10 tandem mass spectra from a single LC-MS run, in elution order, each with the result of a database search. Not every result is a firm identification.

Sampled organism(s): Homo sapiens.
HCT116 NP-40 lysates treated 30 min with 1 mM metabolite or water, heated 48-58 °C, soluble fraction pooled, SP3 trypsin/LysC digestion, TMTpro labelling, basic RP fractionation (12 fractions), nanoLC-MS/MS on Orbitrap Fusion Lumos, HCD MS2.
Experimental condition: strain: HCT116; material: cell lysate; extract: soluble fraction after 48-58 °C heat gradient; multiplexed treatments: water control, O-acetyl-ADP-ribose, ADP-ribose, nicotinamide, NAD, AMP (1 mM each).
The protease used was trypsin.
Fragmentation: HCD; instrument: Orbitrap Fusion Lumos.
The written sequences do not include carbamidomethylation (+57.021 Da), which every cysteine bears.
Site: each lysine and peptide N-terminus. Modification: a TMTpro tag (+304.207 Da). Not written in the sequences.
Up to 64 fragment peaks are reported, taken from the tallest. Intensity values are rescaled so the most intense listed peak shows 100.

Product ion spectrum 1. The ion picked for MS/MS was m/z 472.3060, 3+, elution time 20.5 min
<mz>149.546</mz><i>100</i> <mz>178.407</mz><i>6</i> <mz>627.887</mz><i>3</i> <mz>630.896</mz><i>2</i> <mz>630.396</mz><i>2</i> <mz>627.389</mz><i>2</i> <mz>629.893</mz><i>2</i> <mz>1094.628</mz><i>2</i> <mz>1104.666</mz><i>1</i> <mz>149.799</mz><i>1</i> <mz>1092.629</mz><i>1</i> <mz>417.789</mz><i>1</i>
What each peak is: no assignments
Peptide: no peptide assigned

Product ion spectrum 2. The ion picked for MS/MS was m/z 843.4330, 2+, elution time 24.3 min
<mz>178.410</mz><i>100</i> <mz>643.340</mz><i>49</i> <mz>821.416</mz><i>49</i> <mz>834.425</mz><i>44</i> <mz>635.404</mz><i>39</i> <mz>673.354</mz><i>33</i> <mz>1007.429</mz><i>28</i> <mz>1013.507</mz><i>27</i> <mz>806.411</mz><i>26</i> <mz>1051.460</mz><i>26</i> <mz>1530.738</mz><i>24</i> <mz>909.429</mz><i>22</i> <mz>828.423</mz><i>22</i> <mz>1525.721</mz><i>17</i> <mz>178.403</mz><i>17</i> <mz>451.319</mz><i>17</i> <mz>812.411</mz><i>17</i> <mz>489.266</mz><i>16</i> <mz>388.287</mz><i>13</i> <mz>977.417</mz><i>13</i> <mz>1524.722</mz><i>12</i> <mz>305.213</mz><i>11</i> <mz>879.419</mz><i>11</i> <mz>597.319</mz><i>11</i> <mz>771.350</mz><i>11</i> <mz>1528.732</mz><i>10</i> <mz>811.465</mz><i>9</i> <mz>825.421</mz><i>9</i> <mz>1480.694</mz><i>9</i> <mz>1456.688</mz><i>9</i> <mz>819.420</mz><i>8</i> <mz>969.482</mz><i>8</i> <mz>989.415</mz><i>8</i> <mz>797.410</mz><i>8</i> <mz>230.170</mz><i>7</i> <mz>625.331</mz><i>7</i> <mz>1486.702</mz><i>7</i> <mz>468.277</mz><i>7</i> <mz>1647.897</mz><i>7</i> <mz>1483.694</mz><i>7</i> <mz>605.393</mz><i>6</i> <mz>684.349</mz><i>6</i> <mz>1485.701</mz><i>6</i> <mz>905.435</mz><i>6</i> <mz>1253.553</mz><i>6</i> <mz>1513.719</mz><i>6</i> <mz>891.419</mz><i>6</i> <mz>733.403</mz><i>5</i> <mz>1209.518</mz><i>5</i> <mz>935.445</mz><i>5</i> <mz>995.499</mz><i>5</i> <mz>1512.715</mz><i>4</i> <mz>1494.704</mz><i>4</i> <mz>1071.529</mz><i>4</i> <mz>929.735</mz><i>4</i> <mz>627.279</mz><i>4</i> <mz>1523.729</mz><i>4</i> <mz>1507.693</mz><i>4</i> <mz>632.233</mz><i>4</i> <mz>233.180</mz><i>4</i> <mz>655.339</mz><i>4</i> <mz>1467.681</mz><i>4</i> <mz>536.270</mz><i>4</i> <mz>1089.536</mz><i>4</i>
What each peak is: no assignments
Peptide: no confident match

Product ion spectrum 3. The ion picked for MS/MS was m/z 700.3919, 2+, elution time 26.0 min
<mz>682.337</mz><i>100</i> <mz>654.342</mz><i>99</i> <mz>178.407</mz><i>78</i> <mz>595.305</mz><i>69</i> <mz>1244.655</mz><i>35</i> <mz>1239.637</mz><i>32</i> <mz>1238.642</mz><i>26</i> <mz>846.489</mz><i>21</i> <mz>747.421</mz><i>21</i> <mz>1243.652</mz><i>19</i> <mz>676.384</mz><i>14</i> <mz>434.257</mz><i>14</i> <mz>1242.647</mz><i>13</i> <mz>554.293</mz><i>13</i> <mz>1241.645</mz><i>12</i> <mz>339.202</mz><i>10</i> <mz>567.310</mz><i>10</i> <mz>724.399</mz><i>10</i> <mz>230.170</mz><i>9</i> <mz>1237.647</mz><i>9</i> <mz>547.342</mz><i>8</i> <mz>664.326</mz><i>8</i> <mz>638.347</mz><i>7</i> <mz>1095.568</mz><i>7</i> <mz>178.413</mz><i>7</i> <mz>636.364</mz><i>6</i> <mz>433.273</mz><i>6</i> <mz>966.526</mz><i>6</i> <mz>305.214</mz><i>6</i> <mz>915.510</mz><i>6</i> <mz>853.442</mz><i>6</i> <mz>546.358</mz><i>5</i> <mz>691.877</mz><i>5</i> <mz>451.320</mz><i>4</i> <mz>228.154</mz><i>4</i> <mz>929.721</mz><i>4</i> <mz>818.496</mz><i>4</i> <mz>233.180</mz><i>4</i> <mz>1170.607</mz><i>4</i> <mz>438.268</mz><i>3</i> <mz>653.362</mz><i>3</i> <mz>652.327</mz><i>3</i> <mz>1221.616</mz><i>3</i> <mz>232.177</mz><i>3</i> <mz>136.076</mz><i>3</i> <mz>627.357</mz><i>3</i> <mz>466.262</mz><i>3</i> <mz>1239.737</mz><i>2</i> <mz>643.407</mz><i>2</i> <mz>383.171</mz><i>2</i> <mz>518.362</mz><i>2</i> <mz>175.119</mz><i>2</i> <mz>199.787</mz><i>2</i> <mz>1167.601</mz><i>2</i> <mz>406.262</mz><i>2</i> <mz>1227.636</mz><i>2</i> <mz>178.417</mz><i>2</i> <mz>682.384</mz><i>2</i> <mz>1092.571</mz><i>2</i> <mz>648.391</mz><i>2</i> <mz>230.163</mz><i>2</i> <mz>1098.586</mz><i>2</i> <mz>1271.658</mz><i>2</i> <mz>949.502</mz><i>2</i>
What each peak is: no assignments
Peptide: no reliable match

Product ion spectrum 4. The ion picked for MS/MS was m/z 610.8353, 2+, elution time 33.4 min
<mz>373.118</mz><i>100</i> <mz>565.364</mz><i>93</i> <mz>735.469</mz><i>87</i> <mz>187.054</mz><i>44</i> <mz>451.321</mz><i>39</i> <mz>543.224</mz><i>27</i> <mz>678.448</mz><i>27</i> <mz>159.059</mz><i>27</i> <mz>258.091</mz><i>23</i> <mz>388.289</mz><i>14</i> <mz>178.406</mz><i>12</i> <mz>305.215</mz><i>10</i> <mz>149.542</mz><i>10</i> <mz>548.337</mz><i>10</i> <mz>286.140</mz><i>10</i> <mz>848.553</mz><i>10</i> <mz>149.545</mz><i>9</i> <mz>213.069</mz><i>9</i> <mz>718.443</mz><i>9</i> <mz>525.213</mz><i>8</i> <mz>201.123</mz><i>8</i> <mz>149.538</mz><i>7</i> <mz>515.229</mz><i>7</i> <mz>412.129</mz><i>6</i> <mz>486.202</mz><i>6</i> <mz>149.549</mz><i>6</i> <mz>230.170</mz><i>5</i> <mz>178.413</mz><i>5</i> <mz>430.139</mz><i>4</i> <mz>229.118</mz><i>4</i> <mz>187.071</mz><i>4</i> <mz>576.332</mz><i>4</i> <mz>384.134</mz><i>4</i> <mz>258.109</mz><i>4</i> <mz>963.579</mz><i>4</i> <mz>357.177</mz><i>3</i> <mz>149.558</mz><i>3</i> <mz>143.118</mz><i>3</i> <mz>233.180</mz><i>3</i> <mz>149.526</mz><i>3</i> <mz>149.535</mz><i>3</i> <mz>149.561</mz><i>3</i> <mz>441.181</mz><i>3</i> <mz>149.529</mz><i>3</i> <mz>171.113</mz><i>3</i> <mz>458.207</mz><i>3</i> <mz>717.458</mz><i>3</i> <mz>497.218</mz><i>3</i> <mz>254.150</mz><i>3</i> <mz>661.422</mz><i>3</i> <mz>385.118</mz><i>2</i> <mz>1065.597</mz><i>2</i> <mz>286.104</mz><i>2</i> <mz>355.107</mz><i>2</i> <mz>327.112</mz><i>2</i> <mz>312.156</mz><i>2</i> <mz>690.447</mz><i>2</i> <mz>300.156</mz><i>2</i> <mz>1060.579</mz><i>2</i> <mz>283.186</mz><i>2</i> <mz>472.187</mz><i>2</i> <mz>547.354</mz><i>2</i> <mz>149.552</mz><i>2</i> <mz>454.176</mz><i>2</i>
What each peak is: no assignments
Peptide: no confident match

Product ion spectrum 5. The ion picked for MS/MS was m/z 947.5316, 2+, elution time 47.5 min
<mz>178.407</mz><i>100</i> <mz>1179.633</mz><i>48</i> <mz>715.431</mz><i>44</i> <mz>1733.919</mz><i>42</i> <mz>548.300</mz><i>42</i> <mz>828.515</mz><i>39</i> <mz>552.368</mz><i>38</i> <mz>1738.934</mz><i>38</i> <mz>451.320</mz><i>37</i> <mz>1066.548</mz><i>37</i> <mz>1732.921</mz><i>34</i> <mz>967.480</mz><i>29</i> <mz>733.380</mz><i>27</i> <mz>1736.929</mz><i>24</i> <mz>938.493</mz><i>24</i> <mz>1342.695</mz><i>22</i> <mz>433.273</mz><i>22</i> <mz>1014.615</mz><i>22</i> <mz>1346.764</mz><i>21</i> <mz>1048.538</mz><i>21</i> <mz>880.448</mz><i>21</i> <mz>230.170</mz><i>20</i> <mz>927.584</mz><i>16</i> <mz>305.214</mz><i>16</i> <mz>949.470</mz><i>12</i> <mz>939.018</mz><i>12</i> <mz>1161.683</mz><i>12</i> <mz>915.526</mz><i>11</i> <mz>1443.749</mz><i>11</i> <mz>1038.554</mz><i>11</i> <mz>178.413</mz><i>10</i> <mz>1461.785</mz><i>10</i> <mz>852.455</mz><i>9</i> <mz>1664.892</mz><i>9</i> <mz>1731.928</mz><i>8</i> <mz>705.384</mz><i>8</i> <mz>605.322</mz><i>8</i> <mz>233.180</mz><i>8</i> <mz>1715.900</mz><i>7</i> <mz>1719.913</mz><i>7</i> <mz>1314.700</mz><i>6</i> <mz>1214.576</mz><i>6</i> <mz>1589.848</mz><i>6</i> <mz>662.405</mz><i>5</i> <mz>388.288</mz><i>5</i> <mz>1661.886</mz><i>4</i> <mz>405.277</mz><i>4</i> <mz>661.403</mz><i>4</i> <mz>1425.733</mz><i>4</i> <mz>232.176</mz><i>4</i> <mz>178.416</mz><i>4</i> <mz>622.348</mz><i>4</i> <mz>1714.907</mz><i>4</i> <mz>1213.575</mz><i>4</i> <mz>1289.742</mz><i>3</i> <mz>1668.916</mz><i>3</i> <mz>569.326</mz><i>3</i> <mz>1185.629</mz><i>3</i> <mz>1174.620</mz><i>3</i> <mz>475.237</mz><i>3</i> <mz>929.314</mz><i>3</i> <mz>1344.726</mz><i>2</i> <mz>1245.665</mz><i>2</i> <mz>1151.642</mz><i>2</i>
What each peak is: no assignments
Peptide: none found

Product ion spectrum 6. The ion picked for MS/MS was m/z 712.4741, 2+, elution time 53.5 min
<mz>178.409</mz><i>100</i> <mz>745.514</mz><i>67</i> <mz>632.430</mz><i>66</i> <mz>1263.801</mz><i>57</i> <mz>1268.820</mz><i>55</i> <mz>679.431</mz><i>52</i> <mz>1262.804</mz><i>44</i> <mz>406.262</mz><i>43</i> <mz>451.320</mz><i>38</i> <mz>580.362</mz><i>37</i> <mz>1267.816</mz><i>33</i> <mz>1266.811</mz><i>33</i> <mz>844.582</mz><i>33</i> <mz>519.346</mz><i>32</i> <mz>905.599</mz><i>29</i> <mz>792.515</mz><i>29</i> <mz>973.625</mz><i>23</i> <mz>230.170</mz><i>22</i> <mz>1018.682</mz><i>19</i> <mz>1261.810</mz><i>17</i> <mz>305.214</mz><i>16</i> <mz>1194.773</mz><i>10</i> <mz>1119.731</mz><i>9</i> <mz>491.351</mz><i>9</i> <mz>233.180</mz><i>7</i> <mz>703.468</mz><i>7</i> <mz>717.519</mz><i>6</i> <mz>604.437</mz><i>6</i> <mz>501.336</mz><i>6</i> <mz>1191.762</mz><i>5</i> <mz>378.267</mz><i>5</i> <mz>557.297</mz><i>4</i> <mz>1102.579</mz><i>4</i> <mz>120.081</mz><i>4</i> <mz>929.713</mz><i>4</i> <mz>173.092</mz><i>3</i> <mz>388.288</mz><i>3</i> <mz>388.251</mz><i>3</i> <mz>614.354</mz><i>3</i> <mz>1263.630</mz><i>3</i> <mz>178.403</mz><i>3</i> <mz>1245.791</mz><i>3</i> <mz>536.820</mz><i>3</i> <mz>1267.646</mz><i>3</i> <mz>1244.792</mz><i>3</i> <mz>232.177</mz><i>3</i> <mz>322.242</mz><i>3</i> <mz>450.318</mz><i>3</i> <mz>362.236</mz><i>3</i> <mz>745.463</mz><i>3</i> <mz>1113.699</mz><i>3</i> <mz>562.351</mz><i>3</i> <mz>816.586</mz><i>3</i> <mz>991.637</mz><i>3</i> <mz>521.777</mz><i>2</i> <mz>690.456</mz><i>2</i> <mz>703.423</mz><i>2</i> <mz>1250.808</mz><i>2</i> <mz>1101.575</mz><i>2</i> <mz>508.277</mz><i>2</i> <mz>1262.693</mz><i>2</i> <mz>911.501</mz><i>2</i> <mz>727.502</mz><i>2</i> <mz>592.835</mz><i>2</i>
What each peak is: 745.514 is b4, 632.430 is b3, 679.431 is y3, 406.262 is b1, 451.320 is y1, 519.346 is b2, 905.599 is y5, 792.515 is y4, 973.625 is b6, 1018.682 is y6, 305.214 is cleaved tag, 491.351 is a2, 703.468 is p-18^2, 717.519 is a4, 604.437 is a3, 501.336 is b2-18, 378.267 is a1, 388.251 is y4-17^2, 727.502 is b4-18
Peptide: TIIILDK, medium, 80%

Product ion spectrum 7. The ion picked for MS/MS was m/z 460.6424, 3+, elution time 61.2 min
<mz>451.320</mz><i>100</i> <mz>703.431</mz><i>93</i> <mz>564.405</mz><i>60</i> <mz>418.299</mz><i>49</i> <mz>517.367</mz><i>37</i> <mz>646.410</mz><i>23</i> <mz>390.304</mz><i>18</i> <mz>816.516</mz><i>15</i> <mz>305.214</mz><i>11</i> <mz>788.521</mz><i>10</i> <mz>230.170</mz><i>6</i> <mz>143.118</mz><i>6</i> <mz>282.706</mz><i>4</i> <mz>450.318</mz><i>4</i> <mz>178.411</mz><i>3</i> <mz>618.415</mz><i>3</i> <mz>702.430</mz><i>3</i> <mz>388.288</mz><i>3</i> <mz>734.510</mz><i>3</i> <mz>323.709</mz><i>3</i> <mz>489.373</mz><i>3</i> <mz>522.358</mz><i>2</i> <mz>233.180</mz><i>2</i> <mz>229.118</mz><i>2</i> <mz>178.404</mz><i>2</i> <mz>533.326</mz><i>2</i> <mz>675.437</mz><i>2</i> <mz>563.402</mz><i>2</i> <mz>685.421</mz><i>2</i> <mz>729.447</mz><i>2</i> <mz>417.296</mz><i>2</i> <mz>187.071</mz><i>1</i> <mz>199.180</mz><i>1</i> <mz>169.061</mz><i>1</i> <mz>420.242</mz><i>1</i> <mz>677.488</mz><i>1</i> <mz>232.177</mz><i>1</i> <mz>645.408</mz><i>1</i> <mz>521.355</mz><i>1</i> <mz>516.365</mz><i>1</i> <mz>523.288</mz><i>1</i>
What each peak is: 451.320 is y1, 703.431 is b4, 564.405 is y2, 418.299 is b1, 517.367 is b2, 646.410 is b3, 390.304 is a1, 816.516 is b5, 305.214 is cleaved tag, 788.521 is a5, 282.706 is y2^2, 618.415 is a3, 734.510 is y4, 489.373 is a2, 229.118 is int. VE, 675.437 is a4, 685.421 is b4-18, 187.071 is int. EG, 169.061 is int. EG-18, 677.488 is y3
Peptide: IVEGILK, fairly high, 85%
Error: +0.6 ppm; Explained intensity: 90%; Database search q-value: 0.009; Residues the ladder does not order: none

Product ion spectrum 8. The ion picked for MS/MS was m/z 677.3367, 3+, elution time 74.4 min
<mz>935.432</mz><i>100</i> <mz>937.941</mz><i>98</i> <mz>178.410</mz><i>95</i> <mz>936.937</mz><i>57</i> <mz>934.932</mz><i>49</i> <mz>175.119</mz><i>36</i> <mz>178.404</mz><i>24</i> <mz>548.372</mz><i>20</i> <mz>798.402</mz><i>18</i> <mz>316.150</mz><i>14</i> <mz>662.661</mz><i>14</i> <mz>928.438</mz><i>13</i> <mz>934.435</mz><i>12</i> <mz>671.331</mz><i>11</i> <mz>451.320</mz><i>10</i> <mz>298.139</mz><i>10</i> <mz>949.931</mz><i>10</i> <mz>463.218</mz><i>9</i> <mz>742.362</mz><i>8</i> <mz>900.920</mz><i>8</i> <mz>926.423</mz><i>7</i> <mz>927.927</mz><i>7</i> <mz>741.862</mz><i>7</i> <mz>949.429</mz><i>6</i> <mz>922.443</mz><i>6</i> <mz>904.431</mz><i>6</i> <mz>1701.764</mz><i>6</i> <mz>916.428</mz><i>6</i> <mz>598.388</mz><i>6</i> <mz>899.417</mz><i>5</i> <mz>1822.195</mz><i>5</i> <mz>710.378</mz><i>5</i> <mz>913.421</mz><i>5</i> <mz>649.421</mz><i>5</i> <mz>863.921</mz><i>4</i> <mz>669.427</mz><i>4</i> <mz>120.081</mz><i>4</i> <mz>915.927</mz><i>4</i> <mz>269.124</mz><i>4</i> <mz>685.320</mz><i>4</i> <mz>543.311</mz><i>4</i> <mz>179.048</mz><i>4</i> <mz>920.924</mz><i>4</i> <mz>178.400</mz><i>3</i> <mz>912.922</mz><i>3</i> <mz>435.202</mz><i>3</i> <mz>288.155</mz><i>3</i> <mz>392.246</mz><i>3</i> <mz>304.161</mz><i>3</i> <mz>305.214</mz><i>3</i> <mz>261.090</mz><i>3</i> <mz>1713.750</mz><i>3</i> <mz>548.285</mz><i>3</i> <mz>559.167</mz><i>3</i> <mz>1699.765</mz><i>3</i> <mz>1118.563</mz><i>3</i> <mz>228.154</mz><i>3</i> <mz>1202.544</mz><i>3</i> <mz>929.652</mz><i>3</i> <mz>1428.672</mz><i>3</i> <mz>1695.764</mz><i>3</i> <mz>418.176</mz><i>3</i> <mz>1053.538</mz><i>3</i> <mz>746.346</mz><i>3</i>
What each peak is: no assignments
Peptide: no peptide assigned

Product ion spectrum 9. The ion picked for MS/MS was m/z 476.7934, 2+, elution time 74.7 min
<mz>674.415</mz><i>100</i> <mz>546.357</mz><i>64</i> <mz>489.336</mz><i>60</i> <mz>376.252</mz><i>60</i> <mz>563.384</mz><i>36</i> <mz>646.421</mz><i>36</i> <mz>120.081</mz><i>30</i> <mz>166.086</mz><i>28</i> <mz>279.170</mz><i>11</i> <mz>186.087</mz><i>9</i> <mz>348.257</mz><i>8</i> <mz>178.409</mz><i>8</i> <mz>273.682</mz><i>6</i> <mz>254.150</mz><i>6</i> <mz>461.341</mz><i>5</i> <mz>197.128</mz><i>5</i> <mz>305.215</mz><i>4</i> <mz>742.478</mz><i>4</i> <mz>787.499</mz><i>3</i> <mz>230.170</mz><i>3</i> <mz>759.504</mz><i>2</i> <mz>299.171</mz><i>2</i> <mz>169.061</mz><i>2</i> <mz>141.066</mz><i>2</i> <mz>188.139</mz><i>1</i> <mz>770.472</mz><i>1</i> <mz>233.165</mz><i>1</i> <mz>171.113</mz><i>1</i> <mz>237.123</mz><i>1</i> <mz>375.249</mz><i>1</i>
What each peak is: no assignments
Peptide: no peptide assigned

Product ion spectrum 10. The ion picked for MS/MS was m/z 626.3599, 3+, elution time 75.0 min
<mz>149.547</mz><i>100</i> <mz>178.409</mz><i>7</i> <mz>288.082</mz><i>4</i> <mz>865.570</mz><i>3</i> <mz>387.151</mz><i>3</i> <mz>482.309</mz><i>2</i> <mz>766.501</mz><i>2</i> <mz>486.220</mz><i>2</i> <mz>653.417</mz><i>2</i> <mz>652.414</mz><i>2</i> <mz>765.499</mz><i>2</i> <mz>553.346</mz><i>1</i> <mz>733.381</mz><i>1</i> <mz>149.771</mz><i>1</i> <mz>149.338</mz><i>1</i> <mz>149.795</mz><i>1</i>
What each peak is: no assignments
Peptide: not identified